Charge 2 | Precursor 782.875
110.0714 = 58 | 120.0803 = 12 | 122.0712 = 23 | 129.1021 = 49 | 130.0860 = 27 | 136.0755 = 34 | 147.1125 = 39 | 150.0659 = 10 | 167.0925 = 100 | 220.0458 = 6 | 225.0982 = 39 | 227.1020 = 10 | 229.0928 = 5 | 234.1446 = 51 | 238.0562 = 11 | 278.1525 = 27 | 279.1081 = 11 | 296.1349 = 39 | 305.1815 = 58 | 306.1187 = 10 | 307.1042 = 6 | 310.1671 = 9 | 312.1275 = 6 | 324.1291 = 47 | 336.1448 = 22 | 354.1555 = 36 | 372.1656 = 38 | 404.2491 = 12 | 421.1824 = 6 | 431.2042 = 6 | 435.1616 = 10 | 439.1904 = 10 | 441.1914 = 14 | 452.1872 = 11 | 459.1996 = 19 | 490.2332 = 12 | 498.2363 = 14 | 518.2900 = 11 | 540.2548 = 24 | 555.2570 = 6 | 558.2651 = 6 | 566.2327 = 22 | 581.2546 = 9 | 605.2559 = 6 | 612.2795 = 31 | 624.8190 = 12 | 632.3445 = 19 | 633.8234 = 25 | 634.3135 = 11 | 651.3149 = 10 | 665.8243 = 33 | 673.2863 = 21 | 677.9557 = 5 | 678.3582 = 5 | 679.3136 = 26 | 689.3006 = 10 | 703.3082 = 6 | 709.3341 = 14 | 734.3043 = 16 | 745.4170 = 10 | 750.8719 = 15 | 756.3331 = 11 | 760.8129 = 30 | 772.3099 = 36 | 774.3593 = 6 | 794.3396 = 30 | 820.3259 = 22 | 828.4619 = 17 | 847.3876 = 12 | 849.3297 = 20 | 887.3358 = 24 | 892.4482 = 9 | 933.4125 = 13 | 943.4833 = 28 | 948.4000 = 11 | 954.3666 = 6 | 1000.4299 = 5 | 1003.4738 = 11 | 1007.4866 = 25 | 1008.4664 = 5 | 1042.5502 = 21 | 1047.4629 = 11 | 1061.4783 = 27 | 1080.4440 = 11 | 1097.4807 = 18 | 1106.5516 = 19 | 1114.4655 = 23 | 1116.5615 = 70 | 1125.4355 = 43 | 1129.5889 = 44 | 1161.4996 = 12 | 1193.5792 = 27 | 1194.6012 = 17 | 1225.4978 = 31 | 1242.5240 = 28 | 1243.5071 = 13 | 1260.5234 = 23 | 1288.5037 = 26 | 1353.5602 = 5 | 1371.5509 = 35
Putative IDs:
- FSHSVDM(ox)INNVASK (0.99)
PTMs: oxidation on M7
Elemental formula: C66H105N19O23S
Monoisotopic mass: 1563.7351 Da
Intensity explained: 42%
Backbone bonds with an ion: 13 of 13
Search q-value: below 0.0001
Protein's organism: Mytilus edulis
Observed mass: 1563.735 Da
Stretches of unproven order: none
Explained peaks: [(110.0714, "H immonium"), (120.0803, "F immonium"), (129.1021, "y1-H2O"), (130.0860, "y1-NH3"), (147.1125, "y1"), (234.1446, "y2"), (305.1815, "y3"), (312.1275, "SHS internal"), (354.1555, "b3-H2O"), (372.1656, "b3"), (404.2491, "y4"), (431.2042, "a4"), (439.1904, "HSVD internal"), (441.1914, "b4-H2O"), (459.1996, "b4"), (518.2900, "y5"), (540.2548, "b5-H2O"), (558.2651, "b5"), (581.2546, "b10++"), (632.3445, "y6"), (633.8234, "y12-CH4SO++"), (665.8243, "y12++"), (673.2863, "b6"), (709.3341, "y13++"), (745.4170, "y7"), (750.8719, "p-CH4SO++"), (756.3331, "b7-CH4SO"), (774.3593, "p-NH3++"), (820.3259, "b7"), (892.4482, "y8"), (933.4125, "b8"), (943.4833, "y9-CH4SO"), (1007.4866, "y9"), (1042.5502, "y10-CH4SO"), (1047.4629, "b9"), (1106.5516, "y10"), (1129.5889, "y11-CH4SO"), (1161.4996, "b10"), (1193.5792, "y11")]

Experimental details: Sampled organism(s): Mytilus edulis. Conditions of this sample: material: digestive gland mitochondria; extract: phosphoprotein enrichment; treatment: hypoxia-reoxygenation (10 min anoxia, 15 min reoxygenation). enzyme=trypsin. The mass spectrometer used for acquisition was Q Exactive.